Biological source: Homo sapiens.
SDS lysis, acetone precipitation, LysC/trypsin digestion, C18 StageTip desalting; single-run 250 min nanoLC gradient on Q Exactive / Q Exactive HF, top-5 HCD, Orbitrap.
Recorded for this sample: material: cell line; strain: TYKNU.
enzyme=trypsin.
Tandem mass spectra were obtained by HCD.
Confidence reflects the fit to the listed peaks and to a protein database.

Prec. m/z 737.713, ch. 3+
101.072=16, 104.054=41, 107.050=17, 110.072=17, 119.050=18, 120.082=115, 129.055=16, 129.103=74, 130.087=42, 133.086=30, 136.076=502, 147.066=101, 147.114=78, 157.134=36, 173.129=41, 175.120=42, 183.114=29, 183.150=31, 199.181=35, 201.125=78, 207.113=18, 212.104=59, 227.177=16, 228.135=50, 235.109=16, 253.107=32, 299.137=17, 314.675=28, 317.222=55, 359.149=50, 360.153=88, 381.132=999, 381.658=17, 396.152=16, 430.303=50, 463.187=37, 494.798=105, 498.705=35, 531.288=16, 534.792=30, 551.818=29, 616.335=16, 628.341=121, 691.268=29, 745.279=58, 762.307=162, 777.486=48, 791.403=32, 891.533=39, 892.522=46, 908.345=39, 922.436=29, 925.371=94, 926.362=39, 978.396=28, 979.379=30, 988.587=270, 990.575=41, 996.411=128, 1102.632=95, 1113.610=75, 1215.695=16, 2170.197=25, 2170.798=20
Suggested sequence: NPDGGSYAYAINPNSFILGLK [99%]
Molecular formula: C101H151N25O31
Intensity explained: 50%
Bond coverage: 12 of 20
Precursor neutral mass: 2210.117 Da
Order taken from the database: N1-P2, D3-Y7, S15-I17, G19-L20
Matched peaks: 136.076 imm(Y); 988.587 y_9+; 762.307 b_8+; 996.411 b_10+; 120.082 imm(F); 494.798 y_9++; 1102.632 y_10+; 925.371 b_9+; 147.114 y_1+; 129.103 y_1-H2O+; 212.104 b_2+; 745.279 b_8-NH3+; 317.222 y_3+; 228.135 int(IN); 430.303 y_4+; 777.486 y_7+; 130.087 y_1-NH3+; 908.345 b_9-NH3+; 891.533 y_8+; 199.181 int(IL-CO); 979.379 b_10-NH3+; 551.818 y_10++; 691.268 b_7+; 978.396 b_10-H2O+; 207.113 int(YA-CO); 299.137 a_3+; 235.109 int(YA); 227.177 int(IL)